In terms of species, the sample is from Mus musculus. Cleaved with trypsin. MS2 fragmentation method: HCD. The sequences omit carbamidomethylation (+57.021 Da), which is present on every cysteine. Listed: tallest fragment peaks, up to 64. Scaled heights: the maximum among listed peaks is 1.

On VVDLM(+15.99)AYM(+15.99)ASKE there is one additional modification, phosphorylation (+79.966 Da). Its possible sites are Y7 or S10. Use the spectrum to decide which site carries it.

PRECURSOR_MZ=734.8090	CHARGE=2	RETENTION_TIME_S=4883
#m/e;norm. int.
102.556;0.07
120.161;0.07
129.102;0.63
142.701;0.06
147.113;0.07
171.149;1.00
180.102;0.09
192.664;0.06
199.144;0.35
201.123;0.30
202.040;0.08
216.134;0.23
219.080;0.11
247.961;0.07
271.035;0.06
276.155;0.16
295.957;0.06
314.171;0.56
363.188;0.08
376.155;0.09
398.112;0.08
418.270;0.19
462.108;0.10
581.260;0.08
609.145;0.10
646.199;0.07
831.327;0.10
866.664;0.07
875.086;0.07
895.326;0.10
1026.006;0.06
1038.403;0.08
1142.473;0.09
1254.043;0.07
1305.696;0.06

The answer is Y7, corresponding to VVDLM(+15.99)AY(+79.97)M(+15.99)ASKE. The site that agrees with y3 at 363.188 and y5 at 581.260 is Y7 and not S10.

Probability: 99%
Peak annotations: a2 171.149; b2 199.144; int(SK) 216.134; int(M(+15.99)A) 219.080; y2 276.155; b3 314.171; y3 363.188; int(DLM(+15.99)) 376.155; int(M(+15.99)AY(+79.97)) 462.108; y5 581.260; int(M(+15.99)AY(+79.97)M(+15.99)) 609.145; y7-CH4SO 831.327; y7 895.326